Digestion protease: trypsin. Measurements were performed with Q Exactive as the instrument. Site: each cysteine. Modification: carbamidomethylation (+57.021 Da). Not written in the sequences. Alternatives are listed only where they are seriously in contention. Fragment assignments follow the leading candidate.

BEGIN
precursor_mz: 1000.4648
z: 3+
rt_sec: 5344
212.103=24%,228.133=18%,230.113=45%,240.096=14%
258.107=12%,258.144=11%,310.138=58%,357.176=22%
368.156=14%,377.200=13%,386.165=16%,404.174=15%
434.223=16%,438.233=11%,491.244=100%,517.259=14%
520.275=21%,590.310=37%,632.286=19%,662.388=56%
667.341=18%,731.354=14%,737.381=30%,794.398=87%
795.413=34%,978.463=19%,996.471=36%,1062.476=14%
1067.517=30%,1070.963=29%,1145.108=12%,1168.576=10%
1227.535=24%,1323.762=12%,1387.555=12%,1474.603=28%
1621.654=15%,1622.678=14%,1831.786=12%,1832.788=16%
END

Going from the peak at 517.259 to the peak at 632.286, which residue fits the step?
Gap 115.027: aspartate (D), residue mass 115.027.

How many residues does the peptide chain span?
The peptide is 27 residues long.

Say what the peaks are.
- 377.200: y(3) +TEK
- 434.223: y(4) +G
- 491.244: y(5) +G
- 590.310: y(6) +V
- 737.381: y(7) +F
- 794.398: y(8) +G
- 996.471: y(9) +W(ox)
- 1067.517: y(10) +A
- 1227.535: y(11) +C
- 1387.555: y(12) +C
- 1474.603: y(13) +S
- 1621.654: y(14) +F
- 1831.786: y(16) +PL
- 1070.963: y(19)++ +PPD
- 404.174: b(4)
- 517.259: b(5) +L
- 632.286: b(6) +D
- 731.354: b(7) +V
- 1168.576: b(11)
- 258.144: y(2)-H2O
- 978.463: y(9)-H2O
- 1062.476: y(19)-NH3++
- 258.107: b(3)-H2O
- 386.165: b(4)-H2O
- 212.103: TQ-H2O internal
- 230.113: TQ internal
- 310.138: PPD internal
- 357.176: QLD internal
- 438.233: KPPD internal
- 520.275: PPDPL internal
- 667.341: PPDPLF internal
- 1832.788: y(16) isotope

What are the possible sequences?
SSTQLDVKPPDPLFSCCAW(ox)GFVGGTEK (0.90)

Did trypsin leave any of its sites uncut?
None.

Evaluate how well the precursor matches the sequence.
By calculation the m/z is 1000.4686, which means an error of -3.8 ppm.

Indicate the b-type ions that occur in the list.
b4, b5, b6, b7 and b11.